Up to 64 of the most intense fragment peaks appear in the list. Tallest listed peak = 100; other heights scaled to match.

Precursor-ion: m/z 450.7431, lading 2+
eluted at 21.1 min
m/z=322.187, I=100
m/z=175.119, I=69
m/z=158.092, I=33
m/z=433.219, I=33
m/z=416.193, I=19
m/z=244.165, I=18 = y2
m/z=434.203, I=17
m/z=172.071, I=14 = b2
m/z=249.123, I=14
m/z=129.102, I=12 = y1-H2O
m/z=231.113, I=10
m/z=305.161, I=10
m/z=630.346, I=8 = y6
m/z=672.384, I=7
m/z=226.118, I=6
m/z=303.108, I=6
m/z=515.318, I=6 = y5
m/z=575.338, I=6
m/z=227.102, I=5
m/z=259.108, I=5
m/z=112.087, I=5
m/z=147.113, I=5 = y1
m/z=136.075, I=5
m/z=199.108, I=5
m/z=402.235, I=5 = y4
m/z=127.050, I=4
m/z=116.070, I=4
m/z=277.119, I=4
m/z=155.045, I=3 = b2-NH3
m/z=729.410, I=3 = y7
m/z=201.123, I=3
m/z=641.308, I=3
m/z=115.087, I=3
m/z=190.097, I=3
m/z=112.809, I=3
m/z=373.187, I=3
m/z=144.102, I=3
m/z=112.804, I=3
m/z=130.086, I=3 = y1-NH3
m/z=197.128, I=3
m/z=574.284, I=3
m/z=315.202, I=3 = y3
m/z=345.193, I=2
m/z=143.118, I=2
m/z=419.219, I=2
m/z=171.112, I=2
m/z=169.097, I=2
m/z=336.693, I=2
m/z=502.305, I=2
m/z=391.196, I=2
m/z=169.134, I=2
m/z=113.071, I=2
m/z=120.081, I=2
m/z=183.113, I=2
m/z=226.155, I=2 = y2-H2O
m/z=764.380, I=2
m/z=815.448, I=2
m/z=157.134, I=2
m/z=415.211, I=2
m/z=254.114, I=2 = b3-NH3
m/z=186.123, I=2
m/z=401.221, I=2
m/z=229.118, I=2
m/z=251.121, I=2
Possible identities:
1. GNVDISAPK (confidence 90%)
Elemental formula: C38H65N11O14; Mass error: +0.4 ppm; Explained intensity: 16%; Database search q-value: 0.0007; Protein: Neuroblast differentiation-associated protein AHNAK (AHNAK, Q09666); Position in protein: 1083-1091; Organism: Homo sapiens

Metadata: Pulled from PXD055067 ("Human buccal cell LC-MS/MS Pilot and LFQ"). The origin of the sample is Homo sapiens. Experimental condition: material: buccal epithelial cells; clinical group: schizophrenia. The sample was digested using trypsin. Fragmentation by HCD; spectra measured on Q Exactive HF-X.